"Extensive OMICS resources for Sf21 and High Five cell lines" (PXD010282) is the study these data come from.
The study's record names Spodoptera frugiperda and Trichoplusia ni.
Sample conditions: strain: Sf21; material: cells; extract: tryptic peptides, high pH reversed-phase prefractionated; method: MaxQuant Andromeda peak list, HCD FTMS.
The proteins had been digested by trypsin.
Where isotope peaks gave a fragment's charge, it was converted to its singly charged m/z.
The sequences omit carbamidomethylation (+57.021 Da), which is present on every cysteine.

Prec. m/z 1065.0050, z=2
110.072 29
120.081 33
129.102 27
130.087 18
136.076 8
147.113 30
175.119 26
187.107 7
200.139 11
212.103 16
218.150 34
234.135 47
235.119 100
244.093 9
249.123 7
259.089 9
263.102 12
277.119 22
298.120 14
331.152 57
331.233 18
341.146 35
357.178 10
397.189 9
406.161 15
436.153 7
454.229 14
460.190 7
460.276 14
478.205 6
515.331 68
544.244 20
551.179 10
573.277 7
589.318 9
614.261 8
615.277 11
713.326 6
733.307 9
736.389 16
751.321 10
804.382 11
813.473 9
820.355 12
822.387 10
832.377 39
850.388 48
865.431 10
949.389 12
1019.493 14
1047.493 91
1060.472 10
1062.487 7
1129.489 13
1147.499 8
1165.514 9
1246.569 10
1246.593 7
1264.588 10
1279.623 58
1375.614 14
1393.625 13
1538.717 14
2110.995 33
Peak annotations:
- Imm-H, 110.072
- Imm-F, 120.081
- y1-H2O, 129.102
- y1-NH3, 130.087
- y1, 147.113
- int(SV), 187.107
- y2-H2O, 200.139
- int(PN), 212.103
- y2, 218.150
- b2, 235.119
- int(NE), 244.093
- int(EF-CO), 249.123
- int(EE), 259.089
- int(EF), 277.119
- b3-H2O, 331.152
- y3, 331.233
- int(PNE), 341.146
- int(NEI), 357.178
- int(EFE), 406.161
- int(PNEI), 454.229
- b4-H2O, 460.190
- y4, 460.276
- b4, 478.205
- int(PMSVE), 544.244
- b5-H2O, 573.277
- y5, 589.318
- int(PNEIC), 614.261
- int(PNEICV), 713.326
- b6-H2O, 733.307
- y6, 736.389
- b6, 751.321
- a7, 822.387
- b7-H2O, 832.377
- b7, 850.388
- y7, 865.431
- b9-H2O, 1060.472
- b10-H2O, 1147.499
- b10, 1165.514
- b11-H2O, 1246.569
- b11, 1264.588
- y11, 1279.623
- b12-H2O, 1375.614
- b12, 1393.625
- y13, 1538.717
Candidate: HPNEICVPMSVEFEELAK
Probability: 55%
Other candidates: HPNEICVPMSVEFEEIAK (confidence 40%)
I/L variants: identical fragment masses.
Neutral mass: 2127.995 Da